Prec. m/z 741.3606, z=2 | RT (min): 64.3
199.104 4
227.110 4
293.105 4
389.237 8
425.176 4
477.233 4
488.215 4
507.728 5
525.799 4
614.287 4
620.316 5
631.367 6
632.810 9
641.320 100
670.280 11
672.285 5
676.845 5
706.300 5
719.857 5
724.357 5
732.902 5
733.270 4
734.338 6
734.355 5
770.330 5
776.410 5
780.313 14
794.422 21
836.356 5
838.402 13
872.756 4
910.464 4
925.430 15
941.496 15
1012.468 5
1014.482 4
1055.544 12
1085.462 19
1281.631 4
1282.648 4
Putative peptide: EAPENFYEILEK, probability 99%
PTMs: none
Formula: C68H100N14O23
Monoisotopic mass: 1480.7086 Da
Error: -1.3 ppm
Share of listed intensity explained: 57%
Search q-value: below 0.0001
Protein match: Calpain-9 (CAPN9, O14815)
Protein positions: 211-222
Organism: Homo sapiens
Precursor neutral mass: 1480.707 Da
Stretches of unproven order: P3-E4, E8-I9, L10-K12
Peak assignments:
199.104 4 unknown
227.110 4 unknown
293.105 4 unknown
389.237 8 y3
425.176 4 unknown
477.233 4 unknown
488.215 4 internal-PENF
507.728 5 unknown
525.799 4 unknown
614.287 4 unknown
620.316 5 unknown
631.367 6 y5
632.810 9 y10-17^2
641.320 100 y10^2
670.280 11 b6-18
672.285 5 unknown
676.845 5 y11^2
706.300 5 unknown
719.857 5 unknown
724.357 5 unknown
732.902 5 unknown
733.270 4 unknown
734.338 6 unknown
734.355 5 unknown
770.330 5 unknown
776.410 5 y6-18
780.313 14 internal-PENFYE
794.422 21 y6
836.356 5 unknown
838.402 13 unknown
872.756 4 unknown
910.464 4 unknown
925.430 15 unknown
941.496 15 y7
1012.468 5 unknown
1014.482 4 unknown
1055.544 12 y8
1085.462 19 unknown
1281.631 4 y10
1282.648 4 unknown

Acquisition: Species of origin: Homo sapiens. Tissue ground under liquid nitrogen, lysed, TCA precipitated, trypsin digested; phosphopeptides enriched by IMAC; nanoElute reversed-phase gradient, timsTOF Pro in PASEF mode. Recorded for this sample: material: esophagogastric junction tissue. Protein cleavage by trypsin.